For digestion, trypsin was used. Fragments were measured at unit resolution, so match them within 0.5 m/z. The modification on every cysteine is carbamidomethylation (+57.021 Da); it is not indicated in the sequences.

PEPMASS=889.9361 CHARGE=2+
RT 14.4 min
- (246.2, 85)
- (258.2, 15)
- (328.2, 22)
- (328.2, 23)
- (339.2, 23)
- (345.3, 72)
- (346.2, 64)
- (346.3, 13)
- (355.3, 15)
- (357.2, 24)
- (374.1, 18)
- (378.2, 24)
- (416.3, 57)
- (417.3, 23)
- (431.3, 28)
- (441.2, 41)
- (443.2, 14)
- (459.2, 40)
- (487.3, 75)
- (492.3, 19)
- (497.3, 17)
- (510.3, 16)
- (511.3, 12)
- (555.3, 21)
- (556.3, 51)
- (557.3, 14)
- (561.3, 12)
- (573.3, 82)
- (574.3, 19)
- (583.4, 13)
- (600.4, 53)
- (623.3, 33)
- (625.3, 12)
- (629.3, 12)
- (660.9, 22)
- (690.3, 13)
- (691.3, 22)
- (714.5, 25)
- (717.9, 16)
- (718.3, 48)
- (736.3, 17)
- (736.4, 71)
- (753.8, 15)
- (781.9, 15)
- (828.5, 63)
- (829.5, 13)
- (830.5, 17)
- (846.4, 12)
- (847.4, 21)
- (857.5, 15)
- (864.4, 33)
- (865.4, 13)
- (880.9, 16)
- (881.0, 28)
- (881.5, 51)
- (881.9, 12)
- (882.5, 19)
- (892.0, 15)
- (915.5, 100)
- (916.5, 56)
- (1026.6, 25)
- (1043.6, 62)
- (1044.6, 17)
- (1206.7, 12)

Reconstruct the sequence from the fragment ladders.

The precursor m/z of 889.9361 at charge 2+ translates to a neutral mass of 1777.858 Da.

y series (read from the C-terminus; start 19.018, water plus a proton):
y2 246.2: +227.2 = a gap that fits A + R, or K/Q + V, or L/I + N (order open)
y3 345.3: +99.1 = V
y4 416.3: +71.0 = A
y5 487.3: +71.0 = A
y6 600.4: +113.1 = L/I
y7 714.5: +114.1 = N
y8 828.5: +114.0 = N
y9 915.5: +87.0 = S
y10 1043.6: +128.1 = K/Q
y11 1206.7: +163.1 = Y
The whole peptide (MH+) lies 572.2 above the last y ion, matching residues not identified by this step

b-ion series, N-terminus onward, starting at 1.007 (a proton):
b ion 459.2: +458.2 = residues not identified by this step
b ion 573.3: +114.1 = N
b ion 736.4: +163.1 = Y
b ion 864.4: +128.0 = K/Q

Reading, N- to C-terminus: {458.2}NY(K/Q)SNNLAAV{227.2} (unresolved stretches are given as masses). I and L are not distinguished.

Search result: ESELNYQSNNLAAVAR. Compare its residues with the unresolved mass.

458.2 Da is ESEL, whose residues add up to 458.201.
227.2 Da is AR, whose residues add up to 227.138.
Its calculated mass is 1777.859 Da, and the precursor gives 1777.858.

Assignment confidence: confident
Identified fragments: 246.2 [y2]; 328.2 [b3-H2O]; 345.3 [y3]; 416.3 [y4]; 431.3 [a4]; 441.2 [b4-H2O]; 459.2 [b4]; 487.3 [y5]; 555.3 [b5-H2O]; 556.3 [b5-NH3]; 557.3 [b5-NH3 13C]; 573.3 [b5]; 574.3 [b5 13C]; 583.4 [y6-NH3]; 600.4 [y6]; 660.9 [y12++]; 714.5 [y7]; 718.3 [b6-H2O]; 736.4 [b6]; 781.9 [y14++]; 828.5 [y8]; 829.5 [y8 13C]; 846.4 [b7-H2O]; 847.4 [b7-NH3]; 864.4 [b7]; 865.4 [b7 13C]; 881.0 [prec-H2O++]; 915.5 [y9]; 916.5 [y9 13C]; 1026.6 [y10-NH3]; 1043.6 [y10]; 1044.6 [y10 13C]; 1206.7 [y11]